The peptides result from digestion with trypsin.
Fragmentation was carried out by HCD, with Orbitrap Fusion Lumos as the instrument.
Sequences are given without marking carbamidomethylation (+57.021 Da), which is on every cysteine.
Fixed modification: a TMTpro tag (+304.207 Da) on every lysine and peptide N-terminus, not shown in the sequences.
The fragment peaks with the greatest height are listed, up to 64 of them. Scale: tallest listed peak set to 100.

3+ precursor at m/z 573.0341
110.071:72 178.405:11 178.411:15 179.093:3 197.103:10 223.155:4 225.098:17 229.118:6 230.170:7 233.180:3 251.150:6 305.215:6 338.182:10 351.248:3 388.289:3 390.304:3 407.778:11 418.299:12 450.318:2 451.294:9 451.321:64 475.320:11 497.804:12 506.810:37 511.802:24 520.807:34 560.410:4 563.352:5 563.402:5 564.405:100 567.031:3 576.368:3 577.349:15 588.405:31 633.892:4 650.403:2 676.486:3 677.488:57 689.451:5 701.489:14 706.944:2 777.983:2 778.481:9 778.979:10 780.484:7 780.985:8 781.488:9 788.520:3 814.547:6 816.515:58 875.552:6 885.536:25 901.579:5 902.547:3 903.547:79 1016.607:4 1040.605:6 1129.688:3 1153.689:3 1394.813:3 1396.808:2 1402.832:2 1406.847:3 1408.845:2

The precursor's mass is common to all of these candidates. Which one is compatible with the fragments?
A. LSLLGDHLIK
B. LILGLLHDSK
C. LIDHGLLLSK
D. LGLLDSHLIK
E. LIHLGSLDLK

(D)
For the b and y ions, the match counts are 14 for A, 6 for B, 4 for C, 21 for D and 7 for E.

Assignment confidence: almost certain, 99%
Ion assignments: 110.071: imm H; 197.103: int. SH-CO; 223.155: int. HL-CO; 225.098: int. SH; 229.118: int. LD; 251.150: int. HL; 305.215: intact tag; 338.182: int. SHL; 390.304: a1; 407.778: y4++; 418.299: b1; 451.294: y5++; 451.321: y1; 475.320: b2; 511.802: b7-H2O++; 520.807: b7++; 560.410: a3; 564.405: y2; 567.031: precursor-H2O+++; 577.349: b8++; 588.405: b3; 633.892: b9++; 650.403: y9++; 677.488: y3; 701.489: b4; 788.520: a5; 814.547: y4; 816.515: b5; 875.552: a6; 885.536: b6-H2O; 901.579: y5; 903.547: b6; 1016.607: y6; 1040.605: b7; 1129.688: y7; 1153.689: b8